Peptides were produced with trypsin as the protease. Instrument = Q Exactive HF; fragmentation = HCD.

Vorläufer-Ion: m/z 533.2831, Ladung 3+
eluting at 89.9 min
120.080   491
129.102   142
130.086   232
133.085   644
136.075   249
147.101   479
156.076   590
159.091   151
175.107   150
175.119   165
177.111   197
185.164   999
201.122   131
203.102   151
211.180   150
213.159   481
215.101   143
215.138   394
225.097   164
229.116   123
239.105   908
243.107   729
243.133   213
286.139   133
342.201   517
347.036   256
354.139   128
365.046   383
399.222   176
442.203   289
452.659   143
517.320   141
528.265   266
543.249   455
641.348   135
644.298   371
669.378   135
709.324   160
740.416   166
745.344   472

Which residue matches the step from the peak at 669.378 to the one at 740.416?
Gap of 71.038 observed, consistent with residue mass 71.037 for alanine (A).

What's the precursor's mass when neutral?
1596.827 Da, the result of (m/z minus 1.00728) times 3.

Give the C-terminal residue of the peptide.
Histidine, written H.

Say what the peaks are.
[(156.076, "y1"), (175.107, "int. TT-28"), (185.164, "a2"), (201.122, "int. VE-28"), (203.102, "int. TT"), (213.159, "b2"), (215.101, "int. VD"), (215.138, "int. IT"), (225.097, "y2-18"), (229.116, "int. VE"), (243.107, "y2"), (243.133, "int. EI"), (286.139, "int. VDA"), (342.201, "b3"), (354.139, "y3-17"), (399.222, "int. IVDA"), (442.203, "y4"), (543.249, "y5"), (644.298, "y6"), (669.378, "b6"), (740.416, "b7"), (745.344, "y7")]

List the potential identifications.
IVEIVDAITTTAQSH
Confidence in the match: high

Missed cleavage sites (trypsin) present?
Missed sites: 0.